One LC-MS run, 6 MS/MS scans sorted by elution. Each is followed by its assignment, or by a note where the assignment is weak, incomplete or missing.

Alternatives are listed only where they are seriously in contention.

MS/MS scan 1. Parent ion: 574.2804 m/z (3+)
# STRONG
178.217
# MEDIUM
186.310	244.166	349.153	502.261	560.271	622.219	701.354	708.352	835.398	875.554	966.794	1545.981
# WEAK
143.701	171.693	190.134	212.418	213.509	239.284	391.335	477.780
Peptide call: K[GG]TESFQNAQAGSNPK
Confidence: fairly high
Molecular formula: C71H113N23O27
Error: +1.0 ppm
Share of listed intensity explained: 27%
Backbone bonds with an ion: 5 of 14
Peak assignments: 244.166 = y2 | 502.261 = y5 | 560.271 = b4 | 701.354 = y7 | 835.398 = b6

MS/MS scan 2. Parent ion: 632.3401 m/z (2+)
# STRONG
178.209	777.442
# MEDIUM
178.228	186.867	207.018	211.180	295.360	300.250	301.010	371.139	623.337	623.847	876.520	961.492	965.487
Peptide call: QMQVSLTSK[GG]K
Confidence: low
Peak assignments: 371.139 = b3-NH3 | 623.337 = precursor-H2O^2 | 777.442 = y6 | 876.520 = y7

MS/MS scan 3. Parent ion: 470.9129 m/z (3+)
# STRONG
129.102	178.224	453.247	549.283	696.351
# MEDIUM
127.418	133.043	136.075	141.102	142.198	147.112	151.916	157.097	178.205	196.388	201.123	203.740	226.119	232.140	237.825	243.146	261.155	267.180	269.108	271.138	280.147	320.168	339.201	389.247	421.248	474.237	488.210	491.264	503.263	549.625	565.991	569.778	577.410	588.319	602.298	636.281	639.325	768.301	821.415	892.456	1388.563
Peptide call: KMVDQLFC[Carbamidomethyl]K[GG]K
Confidence: fairly high
Also possible: KMVDQLFC[Carbamidomethyl]KK[GG], very low
Same sequence; the site is what is uncertain.
Molecular formula: C61H103N17O17S2
Error: +0.7 ppm
Share of listed intensity explained: 27%
Backbone bonds with an ion: 6 of 9
Peak assignments under the best match: 129.102 = y1-H2O | 133.043 = imm(C(cam)) | 147.112 = y1 | 389.247 = y2 | 474.237 = b4 | 549.283 = y3 | 602.298 = b5 | 696.351 = y4

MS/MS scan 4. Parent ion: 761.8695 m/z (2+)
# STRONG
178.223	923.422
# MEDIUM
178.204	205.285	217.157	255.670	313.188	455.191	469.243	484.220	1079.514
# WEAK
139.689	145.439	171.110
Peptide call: QLAMGVPEK[GG]PHSD
Confidence: fairly high
Molecular formula: C64H103N19O22S
Error: -0.1 ppm
Share of listed intensity explained: 48%
Backbone bonds with an ion: 4 of 12
Peak assignments: 313.188 = b3 | 455.191 = y4 | 469.243 = int. PEK[GG] | 484.220 = b5-NH3 | 923.422 = y7 | 1079.514 = y9

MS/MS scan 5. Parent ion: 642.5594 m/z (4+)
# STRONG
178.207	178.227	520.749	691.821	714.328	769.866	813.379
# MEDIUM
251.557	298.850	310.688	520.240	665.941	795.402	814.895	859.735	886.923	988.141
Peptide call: TLHETVNFSGVK[GG]RPFC[Carbamidomethyl]SEGC[Carbamidomethyl]K
Confidence: low
Also possible: TLHETVNFSGVKRPFC[Carbamidomethyl]SEGC[Carbamidomethyl]K[GG], very low
Same sequence; the site is what is uncertain.
Peak assignments under the best match: 691.821 = y10^2 | 769.866 = y12^2 | 795.402 = b7 | 813.379 = y13^2 | 886.923 = y14^2

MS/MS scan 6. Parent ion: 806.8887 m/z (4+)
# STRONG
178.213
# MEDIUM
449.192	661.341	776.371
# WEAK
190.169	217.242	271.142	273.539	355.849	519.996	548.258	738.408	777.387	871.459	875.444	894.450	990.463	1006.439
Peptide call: LK[GG]SELWKPEAFSQEFGDQDVDLVNC[Carbamidomethyl]R
Confidence: medium
Also possible: LKSELWK[GG]PEAFSQEFGDQDVDLVNC[Carbamidomethyl]R, very low
Same sequence; the site is what is uncertain.
Peak assignments under the best match: 449.192 = y3 | 548.258 = y4 | 661.341 = y5 | 776.371 = y6 | 871.459 = b6 | 875.444 = y7 | 894.450 = b14^2 | 990.463 = y8

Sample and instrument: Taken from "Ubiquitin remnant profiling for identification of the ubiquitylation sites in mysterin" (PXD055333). The specimen is from Homo sapiens. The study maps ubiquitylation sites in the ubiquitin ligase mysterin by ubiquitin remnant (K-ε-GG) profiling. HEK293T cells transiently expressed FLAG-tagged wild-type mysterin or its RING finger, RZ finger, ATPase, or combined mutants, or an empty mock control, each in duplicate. The protein sample was treated with trypsin for digestion. Spectra were acquired by HCD fragmentation; the instrument was Orbitrap Fusion Lumos.